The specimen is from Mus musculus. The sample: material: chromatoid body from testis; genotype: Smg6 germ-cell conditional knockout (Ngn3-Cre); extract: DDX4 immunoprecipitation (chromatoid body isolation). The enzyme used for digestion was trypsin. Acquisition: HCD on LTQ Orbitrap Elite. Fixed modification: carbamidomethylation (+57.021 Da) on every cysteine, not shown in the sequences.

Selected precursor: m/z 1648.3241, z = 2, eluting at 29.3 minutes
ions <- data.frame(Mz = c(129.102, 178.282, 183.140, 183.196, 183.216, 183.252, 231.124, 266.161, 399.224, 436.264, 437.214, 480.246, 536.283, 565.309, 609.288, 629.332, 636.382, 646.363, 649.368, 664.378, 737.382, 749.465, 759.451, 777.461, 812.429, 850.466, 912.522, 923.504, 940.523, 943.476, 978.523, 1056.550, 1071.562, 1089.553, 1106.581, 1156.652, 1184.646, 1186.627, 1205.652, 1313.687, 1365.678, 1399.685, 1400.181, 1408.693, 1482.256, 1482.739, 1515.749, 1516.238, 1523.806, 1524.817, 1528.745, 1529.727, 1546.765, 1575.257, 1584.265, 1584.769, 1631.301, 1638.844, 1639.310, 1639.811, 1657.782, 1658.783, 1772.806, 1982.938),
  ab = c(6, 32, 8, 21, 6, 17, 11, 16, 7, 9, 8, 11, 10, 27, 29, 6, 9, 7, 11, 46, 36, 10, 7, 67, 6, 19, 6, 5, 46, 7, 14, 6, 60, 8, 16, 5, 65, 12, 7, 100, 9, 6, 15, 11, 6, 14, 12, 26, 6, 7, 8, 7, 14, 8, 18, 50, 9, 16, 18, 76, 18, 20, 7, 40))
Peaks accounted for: y4+ = 480.25, y5+ = 609.29, y6+ = 737.38, y7+ = 850.47, y8+ = 978.52, y9+ = 1106.58, y10+ = 1205.65, y11+ = 1365.68, y12+ = 1528.75, y13+ = 1657.78, y14+ = 1772.81, y16+ = 1982.94, y25++ = 1515.75, y26++ = 1584.27, b2+ = 266.16, b4+ = 436.26, b5+ = 565.31, b6+ = 664.38, b7+ = 777.46, b8+ = 940.52, b9+ = 1071.56, b10+ = 1184.65, b11+ = 1313.69, b13+ = 1523.81, b14+ = 1638.84, b23++ = 1408.69, b24++ = 1482.26, b25++ = 1546.77, b26++ = 1575.26, y1-H2O+ = 129.10, y9-NH3+ = 1089.55, b6-H2O+ = 646.36, b7-H2O+ = 759.45, b8-NH3+ = 923.50, b23-H2O++ = 1399.69, b23-NH3++ = 1400.18, a6+ = 636.38, a7+ = 749.47, a8+ = 912.52, a10+ = 1156.65, precursor-H2O++ = 1639.31, precursor-NH3++ = 1639.81, internal-GLEV = 399.22, internal-HGLE = 437.21, y25++ isotope = 1516.24, b13+ isotope = 1524.82, y26++ isotope = 1584.77, y13+ isotope = 1658.78
Possible peptides:
1. KHGLEVIYMIEPIDEYCVQQLKEFEGK (0.99)
Modified residues: only the fixed ones
Elemental formula: C149H231N35O45S2
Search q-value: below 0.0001
From protein: Heat shock protein HSP 90-alpha (Hsp90aa1, P07901)
Residues: 514-540
Species: Mus musculus
Precursor neutral mass: 3294.634 Da